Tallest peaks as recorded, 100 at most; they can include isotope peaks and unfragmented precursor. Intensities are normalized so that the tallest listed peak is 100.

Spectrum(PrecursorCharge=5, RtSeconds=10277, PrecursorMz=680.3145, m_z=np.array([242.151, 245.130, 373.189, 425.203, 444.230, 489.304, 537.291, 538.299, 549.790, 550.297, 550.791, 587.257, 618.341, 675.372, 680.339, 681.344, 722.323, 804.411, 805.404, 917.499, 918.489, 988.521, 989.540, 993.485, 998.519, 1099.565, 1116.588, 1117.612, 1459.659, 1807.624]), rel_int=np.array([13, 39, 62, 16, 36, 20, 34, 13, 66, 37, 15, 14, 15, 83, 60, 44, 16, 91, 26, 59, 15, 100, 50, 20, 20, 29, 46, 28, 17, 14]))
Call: DAHPMAVLTGLVGAMSAFYHDAM[Oxidation]DIDDPHQR
Estimated probability: 40%
Competing matches: DAHPMAVLTGLVGAM[Oxidation]SAFYHDAMDIDDPHQR (20%); anything else (40%)
Measured neutral mass: 3396.536 Da
Fragment assignments (top candidate): 537.291 -> y4, 538.299 -> y4+i, 722.323 -> b7, 993.485 -> b10

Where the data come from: Source species: Cupriavidus metallidurans CH34. Ultrasonication, ultracentrifugation into soluble and membrane fractions, SP3 digestion with trypsin/Lys-C, C18 cleanup; 180 min nanoLC gradient, Orbitrap Exploris 480 with FAIMS, label-free. Conditions of this sample: medium: Tris-buffered mineral salt medium with sodium gluconate. The protease here was trypsin. MS instrument: Orbitrap Exploris 480 | fragmentation: HCD.